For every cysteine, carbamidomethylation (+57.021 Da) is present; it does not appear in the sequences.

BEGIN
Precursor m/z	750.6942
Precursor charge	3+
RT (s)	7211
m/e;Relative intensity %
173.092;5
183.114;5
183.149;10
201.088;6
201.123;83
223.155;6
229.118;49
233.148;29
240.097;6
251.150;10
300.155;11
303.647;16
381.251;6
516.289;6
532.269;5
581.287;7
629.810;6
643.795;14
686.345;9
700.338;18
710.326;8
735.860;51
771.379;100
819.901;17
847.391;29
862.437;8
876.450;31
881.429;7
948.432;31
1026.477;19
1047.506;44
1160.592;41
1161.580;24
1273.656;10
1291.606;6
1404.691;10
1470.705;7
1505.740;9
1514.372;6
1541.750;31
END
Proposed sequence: DLAEQGMTMLIVTHEMGFAR [0.99]
Modified residues: none
Formula: C96H156N26O30S3
Calculated mass: 2249.0643 Da
Intensity explained: 43%
Bond coverage: 11 of 19
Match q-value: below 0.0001
Protein's organism: Streptococcus mutans
Neutral mass: 2249.061 Da
Fragment assignments: y5 (581.287); y6 (710.326); y7 (847.391); y8 (948.432); y9 (1047.506); y10 (1160.592); y11 (1273.656); y12 (1404.691); y13 (1505.740); b2 (229.118); b3 (300.155); a2 (201.123); internal AE-CO (173.092); internal AE (201.088)

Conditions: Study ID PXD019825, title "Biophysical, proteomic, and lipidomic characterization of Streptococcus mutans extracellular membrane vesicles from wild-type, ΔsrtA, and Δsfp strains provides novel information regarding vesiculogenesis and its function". This one is from Streptococcus mutans serotype C. Sample details: material: cytoplasmic membrane; medium: Terleckyj defined medium; genotype: sfp deletion. The digesting enzyme was trypsin. Measurements were performed with Q Exactive HF as the instrument.